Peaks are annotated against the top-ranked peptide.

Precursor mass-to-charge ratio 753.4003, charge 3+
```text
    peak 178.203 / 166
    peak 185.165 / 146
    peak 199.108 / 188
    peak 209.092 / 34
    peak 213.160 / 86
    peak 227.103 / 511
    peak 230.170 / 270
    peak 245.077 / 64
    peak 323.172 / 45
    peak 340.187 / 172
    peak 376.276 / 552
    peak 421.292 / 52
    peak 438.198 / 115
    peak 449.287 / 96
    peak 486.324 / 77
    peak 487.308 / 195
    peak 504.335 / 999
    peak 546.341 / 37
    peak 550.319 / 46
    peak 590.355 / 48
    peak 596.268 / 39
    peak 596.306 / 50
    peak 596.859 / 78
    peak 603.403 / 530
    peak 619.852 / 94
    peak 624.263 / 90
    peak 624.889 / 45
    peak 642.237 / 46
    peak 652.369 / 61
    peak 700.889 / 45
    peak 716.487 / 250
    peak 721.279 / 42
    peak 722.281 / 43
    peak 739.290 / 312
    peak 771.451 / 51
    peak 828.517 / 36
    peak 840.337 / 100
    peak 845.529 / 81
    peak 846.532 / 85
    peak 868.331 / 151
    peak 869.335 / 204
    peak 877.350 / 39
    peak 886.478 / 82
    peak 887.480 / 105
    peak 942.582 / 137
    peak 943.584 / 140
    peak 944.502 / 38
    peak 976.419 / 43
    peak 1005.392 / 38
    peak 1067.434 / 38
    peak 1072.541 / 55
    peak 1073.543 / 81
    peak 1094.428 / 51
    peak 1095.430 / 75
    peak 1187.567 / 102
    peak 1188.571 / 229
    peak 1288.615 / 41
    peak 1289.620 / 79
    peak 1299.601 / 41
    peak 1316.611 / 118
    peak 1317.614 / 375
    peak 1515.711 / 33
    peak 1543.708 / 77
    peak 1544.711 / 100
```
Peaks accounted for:
* 376.276 = y1
* 504.335 = y2
* 603.403 = y3
* 716.487 = y4
* 845.529 = y5
* 942.582 = y6
* 213.160 = b2
* 449.287 = b4
* 546.341 = b5
* 771.451 = b7
* 886.478 = b8
* 1072.541 = b10
* 1187.567 = b11
* 1316.611 = b12
* 486.324 = y2-H2O
* 487.308 = y2-NH3
* 185.165 = a2
* 421.292 = a4
* 1288.615 = a12
* 199.108 = EP-CO internal
* 209.092 = EP-H2O internal
* 227.103 = EP internal
* 245.077 = ED internal
* 323.172 = PPQ internal
* 340.187 = PEL internal
* 438.198 = PPQD internal
* 624.263 = PPQDGE internal
* 642.237 = PQDGED internal
* 230.170 = cleaved tag
* 846.532 = y5+i
* 943.584 = y6+i
First choice: VLVHPPQDGEDEPELVQK(tmt) (secure)
PTMs: a TMT 6/10/11-plex tag on K18 | Chemical formula: C97[13C]4H161N24[15N]O33 | Calculated mass: 2257.1793 Da | Precursor error: -0.1 ppm | Intensity explained: 64% | Bond coverage: 13 of 17 | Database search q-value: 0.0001

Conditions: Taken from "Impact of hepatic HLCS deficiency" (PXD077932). The biological source of the sample is Mus musculus. Digest: trypsin. Spectra were recorded on Orbitrap Fusion Lumos using HCD fragmentation.